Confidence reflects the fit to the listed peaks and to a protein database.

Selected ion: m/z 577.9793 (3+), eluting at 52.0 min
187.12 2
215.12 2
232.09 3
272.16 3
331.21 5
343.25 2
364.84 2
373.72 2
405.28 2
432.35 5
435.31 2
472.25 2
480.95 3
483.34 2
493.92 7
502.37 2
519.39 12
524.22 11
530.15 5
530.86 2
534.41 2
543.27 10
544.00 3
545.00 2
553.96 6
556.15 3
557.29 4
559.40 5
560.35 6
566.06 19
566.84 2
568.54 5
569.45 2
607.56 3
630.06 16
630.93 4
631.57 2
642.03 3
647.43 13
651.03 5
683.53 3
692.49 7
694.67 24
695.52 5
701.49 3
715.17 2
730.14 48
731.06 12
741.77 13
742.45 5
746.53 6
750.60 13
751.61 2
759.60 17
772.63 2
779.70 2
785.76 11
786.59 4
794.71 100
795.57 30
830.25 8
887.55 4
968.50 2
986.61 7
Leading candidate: TLADGTVATGVVQSTVGR
Estimated confidence: near certain
Mods: none | Molecular formula: C72H126N22O27 | Error: -0.1 ppm | Organism: Butyrivibrio fibrisolvens | Residues the ladder does not order: T1-L2, A3-T6, V7-G10, V16-R18
Assigned peaks:
m/z 331.21: y3
m/z 432.35: y4
m/z 435.31: b10-18^2
m/z 519.39: y5
m/z 534.41: b12-18^2
m/z 543.27: b12^2
m/z 559.40: b6
m/z 607.56: b13^2
m/z 647.43: y6
m/z 651.03: b14^2
m/z 692.49: b15-18^2
m/z 746.53: y7
m/z 750.60: y16-18^2
m/z 759.60: y16^2
m/z 887.55: b10
m/z 986.61: b11

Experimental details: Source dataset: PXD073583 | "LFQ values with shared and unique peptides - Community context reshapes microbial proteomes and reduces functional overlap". Sample details: medium: YCFA medium. Digestion was done with trypsin. Fragmentation method: CID. Fragments were measured at unit resolution, so match them within 0.5 m/z.